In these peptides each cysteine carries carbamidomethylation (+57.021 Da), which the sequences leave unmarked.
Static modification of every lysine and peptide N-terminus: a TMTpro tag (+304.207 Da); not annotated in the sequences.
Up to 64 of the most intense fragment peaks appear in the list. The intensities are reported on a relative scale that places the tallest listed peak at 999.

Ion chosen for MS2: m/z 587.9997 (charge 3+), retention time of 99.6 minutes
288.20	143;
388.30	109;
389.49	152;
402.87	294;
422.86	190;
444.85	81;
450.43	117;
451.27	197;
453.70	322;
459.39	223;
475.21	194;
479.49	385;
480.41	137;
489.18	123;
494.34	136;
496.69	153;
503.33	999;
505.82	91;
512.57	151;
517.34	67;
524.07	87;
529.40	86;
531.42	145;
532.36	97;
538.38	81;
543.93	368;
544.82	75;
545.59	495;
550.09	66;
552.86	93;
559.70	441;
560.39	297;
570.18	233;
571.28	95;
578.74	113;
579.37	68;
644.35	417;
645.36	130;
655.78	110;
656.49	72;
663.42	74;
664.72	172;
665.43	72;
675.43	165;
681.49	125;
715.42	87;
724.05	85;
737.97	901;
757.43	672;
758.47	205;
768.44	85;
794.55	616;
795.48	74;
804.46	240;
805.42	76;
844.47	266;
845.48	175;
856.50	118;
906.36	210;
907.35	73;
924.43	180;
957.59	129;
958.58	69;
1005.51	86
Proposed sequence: LNMDQVLDQILR
Conf.: 90%
Modified residues: only the fixed ones | Molecular formula: C70[13C]7H133N19[15N]2O23S | Calculated monoisotopic mass: 1760.9779 Da | Backbone bonds with an ion: 8 of 11 | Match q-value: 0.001 | Organism: Homo sapiens | Neutral mass: 1760.977 Da | Order taken from the database: L1-M3, D4-Q5
What each peak is: 503.33 (b6++), 737.97 (b10++), 757.43 (y6), 794.55 (b11++), 559.70 (b7++), 644.35 (y5), 906.36 (b5), 758.47 (y6 isotope), 288.20 (y2), 681.49 (b9++), 856.50 (y7), 529.40 (y4), 1005.51 (b6), 663.42 (b3), 907.35 (b5 isotope), 550.09 (y9++)

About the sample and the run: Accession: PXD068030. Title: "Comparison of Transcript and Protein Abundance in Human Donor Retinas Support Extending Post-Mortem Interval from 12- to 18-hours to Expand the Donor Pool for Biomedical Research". The sample derives from Homo sapiens. Conditions of this sample: material: retina (macular punch inferior to fovea); mixed in multiplex: post-mortem interval 12 h and 18 h, 7 donors; fraction: high pH fraction 31% acetonitrile. Enzymatic digestion was performed using trypsin. MS instrument: Orbitrap Eclipse | fragmentation: CID. Low-resolution MS/MS; allow 0.5 m/z on fragment masses.